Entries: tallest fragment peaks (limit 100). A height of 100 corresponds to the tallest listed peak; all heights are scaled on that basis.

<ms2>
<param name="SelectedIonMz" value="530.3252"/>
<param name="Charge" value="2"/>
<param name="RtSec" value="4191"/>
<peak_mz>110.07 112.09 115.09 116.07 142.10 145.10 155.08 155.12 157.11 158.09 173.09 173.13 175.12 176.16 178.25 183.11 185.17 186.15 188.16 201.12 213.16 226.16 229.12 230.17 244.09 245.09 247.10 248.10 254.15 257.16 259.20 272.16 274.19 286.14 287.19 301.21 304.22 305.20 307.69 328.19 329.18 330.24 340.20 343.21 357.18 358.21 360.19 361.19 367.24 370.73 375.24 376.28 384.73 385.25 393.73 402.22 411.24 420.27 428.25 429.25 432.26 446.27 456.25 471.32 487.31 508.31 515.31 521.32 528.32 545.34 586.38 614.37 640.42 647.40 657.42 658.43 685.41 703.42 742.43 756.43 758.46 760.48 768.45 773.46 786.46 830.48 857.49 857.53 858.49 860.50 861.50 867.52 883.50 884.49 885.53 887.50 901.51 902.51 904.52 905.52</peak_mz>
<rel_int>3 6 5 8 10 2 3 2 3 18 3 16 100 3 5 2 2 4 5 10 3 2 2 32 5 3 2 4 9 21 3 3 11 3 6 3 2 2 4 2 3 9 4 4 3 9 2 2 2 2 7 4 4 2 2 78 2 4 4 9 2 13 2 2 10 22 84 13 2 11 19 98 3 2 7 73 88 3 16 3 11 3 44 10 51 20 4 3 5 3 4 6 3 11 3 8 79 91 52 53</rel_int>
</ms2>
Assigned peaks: {"112.09": "immonium R-NH3", "145.10": "int. AT-CO", "155.08": "int. AT-H2O", "157.11": "y(1)-H2O", "158.09": "y(1)-NH3", "173.09": "int. AT", "173.13": "int. TV-CO", "175.12": "y(1)", "183.11": "int. TV-H2O", "185.17": "int. LV-CO", "201.12": "int. TV", "213.16": "int. LV", "229.12": "int. DL", "230.17": "tag ion", "254.15": "int. VAT-H2O", "257.16": "y(2)-NH3", "259.20": "a(1)", "272.16": "int. VAT", "274.19": "y(2)", "287.19": "b(1)", "328.19": "int. DLV", "358.21": "y(3)-NH3", "375.24": "y(3)", "385.25": "int. LVAT", "402.22": "b(2)", "429.25": "y(4)-NH3", "446.27": "y(4)", "487.31": "a(3)", "515.31": "b(3)", "521.32": "precursor-H2O++", "528.32": "y(5)-NH3", "545.34": "y(5)", "586.38": "a(4)", "614.37": "b(4)", "640.42": "y(6)-H2O", "657.42": "a(5)", "658.43": "y(6)", "685.41": "b(5)", "756.43": "y(7)-NH3", "758.46": "a(6)", "768.45": "b(6)-H2O", "773.46": "y(7)", "786.46": "b(6)", "857.53": "a(7)", "867.52": "b(7)-H2O", "885.53": "b(7)"}
Interpretation: [TMT6plex]-GDLVATVR - 0.99
Modifications: a TMT 6/10/11-plex tag on the N-terminus; Formula: C43[13C]4H83N12[15N]O14; Monoisotopic mass: 1058.6287 Da; Precursor error: +6.7 ppm; Share of listed intensity explained: 64%; Bonds covered: 7 of 7; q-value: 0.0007; Protein: Glutamine--fructose-6-phosphate aminotransferase [isomerizing] (glmS, B8FX13); Protein positions: 139-146; Taxon: Desulfitobacterium hafniense; Neutral mass: 1058.636 Da

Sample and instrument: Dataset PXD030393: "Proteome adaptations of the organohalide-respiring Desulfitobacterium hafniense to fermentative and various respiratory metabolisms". organism=Desulfitobacterium hafniense DCB-2. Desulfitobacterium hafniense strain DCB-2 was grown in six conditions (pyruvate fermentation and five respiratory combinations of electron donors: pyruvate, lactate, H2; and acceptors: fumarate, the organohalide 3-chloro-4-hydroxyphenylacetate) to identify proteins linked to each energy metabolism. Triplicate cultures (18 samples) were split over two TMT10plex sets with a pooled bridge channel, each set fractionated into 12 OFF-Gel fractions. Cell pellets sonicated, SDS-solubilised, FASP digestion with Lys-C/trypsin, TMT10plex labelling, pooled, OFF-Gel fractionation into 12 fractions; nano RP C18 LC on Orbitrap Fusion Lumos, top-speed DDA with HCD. Conditions of this sample: strain: DCB-2; material: cells; extract: OFF-Gel peptide fraction; fraction: 08. Proteins were digested with trypsin. MS/MS on Orbitrap Fusion Lumos, fragmentation by HCD.